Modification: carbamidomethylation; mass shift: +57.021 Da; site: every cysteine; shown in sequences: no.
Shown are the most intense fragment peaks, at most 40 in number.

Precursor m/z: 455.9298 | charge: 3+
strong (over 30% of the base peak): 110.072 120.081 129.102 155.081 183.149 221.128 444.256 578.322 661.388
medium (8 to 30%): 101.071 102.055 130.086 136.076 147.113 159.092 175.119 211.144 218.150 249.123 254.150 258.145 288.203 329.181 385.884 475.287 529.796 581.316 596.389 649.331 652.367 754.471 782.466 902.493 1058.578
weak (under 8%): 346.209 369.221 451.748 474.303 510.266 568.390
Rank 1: PLPGVGEELKQAK [0.99]
PTMs: none; Calculated monoisotopic mass: 1364.7664 Da; Precursor mass error: +0.9 ppm; Intensity explained: 42%; Backbone bonds with an ion: 7 of 12; Observed mass: 1364.768 Da; Order not shown by the fragments: P1-L2, G4-V5, G6-L9
Fragment annotation: 101.071 immonium Q; 102.055 immonium E; 129.102 y(1)-H2O; 130.086 y(1)-NH3; 147.113 y(1); 183.149 a(2); 211.144 b(2); 218.150 y(2); 254.150 internal PGV; 329.181 y(3)-NH3; 346.209 y(3); 385.884 y(11)^3; 451.748 y(8)^2; 474.303 y(4); 529.796 y(10)^2; 578.322 y(11)^2; 902.493 y(8); 1058.578 y(10)

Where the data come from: The sample analysed here came from Homo sapiens. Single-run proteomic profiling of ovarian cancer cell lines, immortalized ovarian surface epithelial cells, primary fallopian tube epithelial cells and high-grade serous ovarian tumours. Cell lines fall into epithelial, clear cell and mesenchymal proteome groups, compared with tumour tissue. Recorded for this sample: material: cell line; strain: PEO1. Frag. method: HCD.